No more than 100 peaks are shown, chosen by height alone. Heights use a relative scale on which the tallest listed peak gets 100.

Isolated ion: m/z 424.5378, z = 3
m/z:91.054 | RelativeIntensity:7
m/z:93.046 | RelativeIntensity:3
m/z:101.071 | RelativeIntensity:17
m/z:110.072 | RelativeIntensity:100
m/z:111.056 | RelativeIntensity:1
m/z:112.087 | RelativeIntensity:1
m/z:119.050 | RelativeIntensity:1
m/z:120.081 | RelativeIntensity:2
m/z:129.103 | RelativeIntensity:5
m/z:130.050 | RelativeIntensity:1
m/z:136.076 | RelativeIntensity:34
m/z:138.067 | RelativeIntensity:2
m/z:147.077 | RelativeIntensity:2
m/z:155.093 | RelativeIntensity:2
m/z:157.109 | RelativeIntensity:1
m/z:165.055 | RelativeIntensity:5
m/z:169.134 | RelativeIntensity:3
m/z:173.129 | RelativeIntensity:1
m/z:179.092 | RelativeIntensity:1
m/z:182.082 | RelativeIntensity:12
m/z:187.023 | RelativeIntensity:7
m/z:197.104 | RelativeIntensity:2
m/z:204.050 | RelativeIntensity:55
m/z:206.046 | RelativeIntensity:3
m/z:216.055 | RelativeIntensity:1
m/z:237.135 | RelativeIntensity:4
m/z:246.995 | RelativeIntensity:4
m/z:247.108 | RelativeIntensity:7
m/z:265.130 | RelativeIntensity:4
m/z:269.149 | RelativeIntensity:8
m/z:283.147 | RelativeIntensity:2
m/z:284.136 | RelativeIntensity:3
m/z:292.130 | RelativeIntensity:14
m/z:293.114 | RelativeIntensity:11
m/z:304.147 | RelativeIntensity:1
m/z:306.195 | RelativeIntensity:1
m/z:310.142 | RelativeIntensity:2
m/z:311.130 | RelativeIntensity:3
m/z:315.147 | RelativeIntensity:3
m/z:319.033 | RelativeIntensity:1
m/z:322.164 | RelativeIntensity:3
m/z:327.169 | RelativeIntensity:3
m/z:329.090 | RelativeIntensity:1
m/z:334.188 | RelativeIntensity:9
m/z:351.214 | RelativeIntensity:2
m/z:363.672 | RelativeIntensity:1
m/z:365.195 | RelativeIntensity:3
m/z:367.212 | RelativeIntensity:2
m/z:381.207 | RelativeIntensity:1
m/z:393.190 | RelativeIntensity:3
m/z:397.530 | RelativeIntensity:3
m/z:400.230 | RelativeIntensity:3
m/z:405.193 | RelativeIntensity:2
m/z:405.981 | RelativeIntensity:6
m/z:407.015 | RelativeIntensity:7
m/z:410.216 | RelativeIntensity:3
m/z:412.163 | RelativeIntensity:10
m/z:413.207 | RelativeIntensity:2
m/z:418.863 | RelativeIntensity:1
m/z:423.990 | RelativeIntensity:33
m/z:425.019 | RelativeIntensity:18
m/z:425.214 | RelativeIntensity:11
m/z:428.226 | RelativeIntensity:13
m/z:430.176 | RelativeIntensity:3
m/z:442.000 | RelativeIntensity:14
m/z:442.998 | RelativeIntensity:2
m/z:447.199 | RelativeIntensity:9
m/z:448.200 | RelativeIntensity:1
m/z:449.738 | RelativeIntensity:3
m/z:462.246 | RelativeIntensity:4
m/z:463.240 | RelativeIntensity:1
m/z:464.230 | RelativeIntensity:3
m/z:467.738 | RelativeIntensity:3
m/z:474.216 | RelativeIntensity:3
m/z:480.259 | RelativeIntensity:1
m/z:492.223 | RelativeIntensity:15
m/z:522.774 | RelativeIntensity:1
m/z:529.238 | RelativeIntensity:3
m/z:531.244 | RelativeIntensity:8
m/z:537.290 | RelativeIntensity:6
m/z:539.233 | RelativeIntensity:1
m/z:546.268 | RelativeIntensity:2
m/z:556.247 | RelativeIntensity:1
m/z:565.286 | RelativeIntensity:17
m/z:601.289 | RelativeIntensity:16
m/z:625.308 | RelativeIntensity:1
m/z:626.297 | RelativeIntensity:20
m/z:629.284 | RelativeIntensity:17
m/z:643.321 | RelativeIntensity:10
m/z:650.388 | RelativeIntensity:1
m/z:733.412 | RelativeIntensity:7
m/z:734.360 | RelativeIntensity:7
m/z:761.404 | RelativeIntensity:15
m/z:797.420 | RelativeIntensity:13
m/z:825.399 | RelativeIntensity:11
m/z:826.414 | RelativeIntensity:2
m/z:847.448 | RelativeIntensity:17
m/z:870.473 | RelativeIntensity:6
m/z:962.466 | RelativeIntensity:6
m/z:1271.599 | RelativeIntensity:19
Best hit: RM(ox)TSHPVHQY
Reliability: high, 99%
Formula: C54H82N18O16S
Theoretical neutral mass: 1270.5877 Da
Bond coverage: 8 of 9
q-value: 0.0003
Protein match: DmX-like protein 2 (DMXL2, Q8TDJ6)
Precursor neutral mass: 1270.592 Da
Order not fixed by the main ion series: R1-M2
Peak annotations:
101.071  Q immonium
110.072  H immonium
112.087  R-NH3 immonium
136.076  Y immonium
182.082  y1
292.130  y2-H2O
293.114  y2-NH3
304.147  b2
310.142  y2
315.147  b5^2
322.164  y5^2
334.188  internal HPV
363.672  b6^2
365.195  internal VHQ
405.193  b3
413.207  b7^2
418.863  parent-NH3^3
428.226  b4-CH4SO
430.176  y3-NH3
447.199  y3
448.200  y3+i
462.246  internal PVHQ
464.230  a4
474.216  b4-H2O
492.223  b4
529.238  y4-NH3
546.268  y4
565.286  b5-CH4SO
601.289  a5
626.297  y5-NH3
629.284  b5
643.321  y5
761.404  b7-CH4SO
825.399  b7
962.466  b8
1271.599  parent

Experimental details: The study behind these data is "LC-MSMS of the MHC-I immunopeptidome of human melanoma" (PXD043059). Sample organism: Homo sapiens. The sample: extract: MHC class I immunoprecipitated peptides. Digestion: none; peptides measured without protease treatment. Note that the instrument was orbitrap.